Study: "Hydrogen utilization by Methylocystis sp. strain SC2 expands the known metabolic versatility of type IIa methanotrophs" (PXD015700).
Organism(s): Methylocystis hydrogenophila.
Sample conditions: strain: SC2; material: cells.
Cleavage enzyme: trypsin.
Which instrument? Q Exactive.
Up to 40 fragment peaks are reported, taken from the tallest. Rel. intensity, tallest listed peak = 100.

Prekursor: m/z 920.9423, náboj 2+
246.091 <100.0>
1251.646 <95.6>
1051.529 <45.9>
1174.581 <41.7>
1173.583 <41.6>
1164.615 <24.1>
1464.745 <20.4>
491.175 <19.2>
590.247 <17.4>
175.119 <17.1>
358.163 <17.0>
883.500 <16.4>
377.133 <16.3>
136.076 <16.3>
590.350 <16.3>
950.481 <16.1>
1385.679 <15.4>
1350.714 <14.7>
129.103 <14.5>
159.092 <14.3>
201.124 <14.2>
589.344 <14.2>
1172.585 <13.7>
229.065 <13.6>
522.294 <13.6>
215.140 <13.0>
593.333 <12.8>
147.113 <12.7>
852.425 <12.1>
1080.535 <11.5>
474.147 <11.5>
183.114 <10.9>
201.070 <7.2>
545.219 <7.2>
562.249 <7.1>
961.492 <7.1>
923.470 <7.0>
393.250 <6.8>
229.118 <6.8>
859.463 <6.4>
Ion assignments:
- 147.113: y(1)
- 393.250: y(3)
- 950.481: y(8)
- 1051.529: y(9)
- 1164.615: y(10)
- 1251.646: y(11)
- 1350.714: y(12)
- 1464.745: y(13)
- 246.091: b(2)
- 377.133: b(3)
- 491.175: b(4)
- 590.247: b(5)
- 129.103: y(1)-H2O
- 229.065: b(2)-NH3
- 474.147: b(4)-NH3
- 562.249: a(5)
- 183.114: int SL-H2O
- 201.124: int SL
- 215.140: int LT
Call: MNMNVSLTEELADFVK - confident
Elemental formula: C79H129N19O27S2; Precursor mass error: -2.5 ppm; Bond coverage: 9 of 15; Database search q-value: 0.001; Neutral mass: 1839.870 Da